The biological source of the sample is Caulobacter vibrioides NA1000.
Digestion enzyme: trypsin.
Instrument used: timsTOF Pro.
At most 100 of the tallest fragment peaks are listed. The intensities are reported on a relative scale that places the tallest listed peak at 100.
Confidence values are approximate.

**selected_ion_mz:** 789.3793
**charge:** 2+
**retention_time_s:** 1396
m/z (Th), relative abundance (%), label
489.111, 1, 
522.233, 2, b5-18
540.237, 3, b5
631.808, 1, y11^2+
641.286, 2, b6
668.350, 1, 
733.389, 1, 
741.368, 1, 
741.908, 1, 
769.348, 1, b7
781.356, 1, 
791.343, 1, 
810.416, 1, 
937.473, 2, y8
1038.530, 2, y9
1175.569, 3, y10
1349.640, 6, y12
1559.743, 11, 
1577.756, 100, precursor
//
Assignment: LDSSHTQTSFAIDR (0.90)
Mods: none
Formula: C66H104N20O25
Calculated mass: 1576.7481 Da
Mass error: -2.6 ppm
Share of listed intensity explained: 85%
Bond coverage: 6 of 13
Neutral mass: 1576.744 Da